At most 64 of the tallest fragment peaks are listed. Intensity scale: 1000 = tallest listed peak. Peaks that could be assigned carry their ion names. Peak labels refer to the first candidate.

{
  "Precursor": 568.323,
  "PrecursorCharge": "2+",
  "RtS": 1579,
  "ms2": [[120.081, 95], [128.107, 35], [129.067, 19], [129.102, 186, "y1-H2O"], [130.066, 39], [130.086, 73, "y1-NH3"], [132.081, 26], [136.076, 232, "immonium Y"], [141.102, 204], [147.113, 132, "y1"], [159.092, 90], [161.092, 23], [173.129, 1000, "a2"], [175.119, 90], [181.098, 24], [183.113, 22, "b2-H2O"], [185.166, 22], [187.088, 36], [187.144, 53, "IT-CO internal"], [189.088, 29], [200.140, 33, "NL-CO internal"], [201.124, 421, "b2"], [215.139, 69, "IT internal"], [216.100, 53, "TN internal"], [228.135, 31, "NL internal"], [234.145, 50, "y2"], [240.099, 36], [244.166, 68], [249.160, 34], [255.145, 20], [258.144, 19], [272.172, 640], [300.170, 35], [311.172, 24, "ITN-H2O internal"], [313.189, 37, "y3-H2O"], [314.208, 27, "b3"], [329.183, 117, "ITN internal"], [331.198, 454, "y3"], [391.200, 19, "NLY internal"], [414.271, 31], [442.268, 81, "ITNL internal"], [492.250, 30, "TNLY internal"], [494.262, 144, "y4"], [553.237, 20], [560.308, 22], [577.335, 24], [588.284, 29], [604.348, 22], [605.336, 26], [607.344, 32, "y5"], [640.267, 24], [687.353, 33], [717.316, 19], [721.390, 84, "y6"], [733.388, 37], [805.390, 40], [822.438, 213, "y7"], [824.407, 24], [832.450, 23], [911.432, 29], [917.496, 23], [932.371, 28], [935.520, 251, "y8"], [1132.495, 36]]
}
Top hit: TVITNLYPSK, probability 99%
Matched intensity: 65%
Cleavages seen: 8 of 9
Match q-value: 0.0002
Measured neutral mass: 1134.631 Da
Order not shown by the fragments: T1-V2

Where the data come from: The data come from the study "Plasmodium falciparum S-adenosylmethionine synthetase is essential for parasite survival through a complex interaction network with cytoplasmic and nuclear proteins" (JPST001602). Experimental condition: organism: Plasmodium falciparum; strain: NF54; extract: streptavidin pull-down of biotinylated proteins; method: nanoLC-MS/MS Orbitrap Exploris 480 DDA positive mode. Enzyme used for proteolysis: trypsin. Which fragmentation method? HCD.